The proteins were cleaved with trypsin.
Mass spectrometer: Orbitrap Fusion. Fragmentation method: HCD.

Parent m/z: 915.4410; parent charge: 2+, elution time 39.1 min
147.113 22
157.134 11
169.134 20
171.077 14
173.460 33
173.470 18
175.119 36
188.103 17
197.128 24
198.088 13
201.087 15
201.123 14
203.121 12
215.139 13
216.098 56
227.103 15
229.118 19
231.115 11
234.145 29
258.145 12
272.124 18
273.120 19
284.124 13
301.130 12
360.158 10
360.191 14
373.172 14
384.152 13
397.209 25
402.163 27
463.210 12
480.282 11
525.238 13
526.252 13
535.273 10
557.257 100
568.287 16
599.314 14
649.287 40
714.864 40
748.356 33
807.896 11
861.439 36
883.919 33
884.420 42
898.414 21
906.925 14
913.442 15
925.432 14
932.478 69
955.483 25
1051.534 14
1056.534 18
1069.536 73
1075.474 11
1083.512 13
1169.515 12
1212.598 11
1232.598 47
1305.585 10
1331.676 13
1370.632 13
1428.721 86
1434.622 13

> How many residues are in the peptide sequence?
The peptide has 15 residues.

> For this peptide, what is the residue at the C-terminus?
Arginine, i.e. R.

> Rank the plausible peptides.
NTGEPVYHAIVWQC(+57.02)R
Confidence: 99%

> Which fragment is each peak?
m/z 175.12: y1
m/z 463.21: y3
m/z 649.29: y4
m/z 748.36: y5
m/z 861.44: y6
m/z 932.48: y7
m/z 1069.54: y8
m/z 535.27: y8(2+)
m/z 1232.60: y9
m/z 1331.68: y10
m/z 1428.72: y11
m/z 714.86: y11(2+)
m/z 807.90: y13(2+)
m/z 216.10: b2
m/z 273.12: b3
m/z 402.16: b4
m/z 198.09: b2-H2O
m/z 384.15: b4-H2O
m/z 188.10: a2
m/z 906.93: prec-NH3(2+)
m/z 169.13: internal-PV-CO
m/z 197.13: internal-PV
m/z 227.10: internal-EP
m/z 284.12: internal-GEP
m/z 301.13: internal-YH
m/z 360.19: internal-PVY
m/z 568.29: internal-PVYHA

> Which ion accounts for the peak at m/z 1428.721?
The peak at m/z 1428.721 is y11: the last 11 residues (PVYHAIVWQCR), charge 1+.

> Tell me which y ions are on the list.
y1, y3, y4, y5, y6, y7, y8, y9, y10, y11 and y13.